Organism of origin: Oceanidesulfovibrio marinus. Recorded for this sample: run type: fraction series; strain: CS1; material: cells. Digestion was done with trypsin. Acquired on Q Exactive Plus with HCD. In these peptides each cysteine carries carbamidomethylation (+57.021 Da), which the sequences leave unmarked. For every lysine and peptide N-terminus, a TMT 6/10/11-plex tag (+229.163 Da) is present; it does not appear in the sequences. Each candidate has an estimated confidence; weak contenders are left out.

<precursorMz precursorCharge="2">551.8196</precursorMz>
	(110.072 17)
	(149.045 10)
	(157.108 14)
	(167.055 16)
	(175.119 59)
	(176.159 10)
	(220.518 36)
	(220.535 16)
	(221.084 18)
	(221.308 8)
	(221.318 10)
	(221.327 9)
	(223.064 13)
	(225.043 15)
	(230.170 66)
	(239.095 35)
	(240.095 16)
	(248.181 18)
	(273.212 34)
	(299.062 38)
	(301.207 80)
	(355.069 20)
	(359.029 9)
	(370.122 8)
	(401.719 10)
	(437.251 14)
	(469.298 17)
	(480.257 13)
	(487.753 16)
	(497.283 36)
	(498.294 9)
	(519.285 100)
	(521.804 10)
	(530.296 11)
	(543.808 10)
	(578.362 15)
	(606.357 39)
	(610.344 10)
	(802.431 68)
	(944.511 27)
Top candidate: APAHPPAGR
Match confidence: high
Elemental formula: C46[13C]4H80N15[15N]O12
Theoretical neutral mass: 1101.6246 Da
Precursor mass error: +0.0 ppm
Backbone bonds with an ion: 4 of 8
Order taken from the database: P2-A3, P5-G8
Peak assignments:
- 110.072: immonium H
- 157.108: y1-H2O
- 175.119: y1
- 230.170: whole tag
- 273.212: a1
- 301.207: b1
- 401.719: y8²⁺
- 469.298: b3
- 480.257: y5-NH3
- 497.283: y5
- 578.362: a4
- 606.357: b4
- 802.431: y8